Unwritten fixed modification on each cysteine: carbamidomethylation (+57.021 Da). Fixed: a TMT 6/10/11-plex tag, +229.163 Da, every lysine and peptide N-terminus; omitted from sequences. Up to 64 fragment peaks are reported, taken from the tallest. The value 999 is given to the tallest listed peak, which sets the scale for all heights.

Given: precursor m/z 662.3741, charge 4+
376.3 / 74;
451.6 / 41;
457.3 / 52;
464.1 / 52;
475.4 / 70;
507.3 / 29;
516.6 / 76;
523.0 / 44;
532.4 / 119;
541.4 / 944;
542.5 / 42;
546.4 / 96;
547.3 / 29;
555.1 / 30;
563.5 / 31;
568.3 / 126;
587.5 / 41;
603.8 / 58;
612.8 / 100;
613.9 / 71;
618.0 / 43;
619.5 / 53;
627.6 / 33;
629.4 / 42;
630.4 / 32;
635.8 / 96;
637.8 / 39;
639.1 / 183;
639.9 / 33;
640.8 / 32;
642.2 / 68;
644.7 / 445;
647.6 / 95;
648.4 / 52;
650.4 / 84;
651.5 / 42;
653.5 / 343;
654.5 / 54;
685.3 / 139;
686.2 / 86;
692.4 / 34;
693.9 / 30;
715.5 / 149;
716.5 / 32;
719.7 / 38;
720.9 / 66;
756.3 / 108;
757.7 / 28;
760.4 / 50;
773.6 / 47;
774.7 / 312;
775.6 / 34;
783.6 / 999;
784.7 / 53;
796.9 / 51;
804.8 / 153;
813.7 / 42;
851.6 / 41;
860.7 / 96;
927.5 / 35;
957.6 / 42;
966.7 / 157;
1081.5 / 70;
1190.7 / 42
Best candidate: VPAAFPTKVPVPGPGSGGNGPER
Assignment confidence: 90%
Monoisotopic mass: 2645.4695 Da
Explained intensity: 57%
Backbone bonds with an ion: 7 of 22
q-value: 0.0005
Protein match: Protein FAM83H (FAM83H, Q6ZRV2)
Species: Homo sapiens
Order not shown by the fragments: V1-A4, P6-K8, P10-V11, P12-G13, P14-G17, G18-R23
Assignments: 629.4 [y6]; 927.5 [y10]; 1081.5 [y12]; 541.4 [y12++]; 966.7 [y18++]; 644.7 [y18+++]; 568.3 [b4]; 715.5 [b5]; 635.8 [b8++]; 685.3 [b9++]; 783.6 [b11++]; 860.7 [b13++]; 756.3 [y8-NH3]; 532.4 [y12-H2O++]; 774.7 [b11-H2O++]; 716.5 [b5 13C]

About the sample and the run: Sampled organism(s): Homo sapiens. Conditions of this sample: fraction: 2. The enzyme used for digestion was trypsin. The spectra come from Orbitrap Fusion Lumos, and fragmentation was by CID. Fragment tolerance: 0.5 m/z.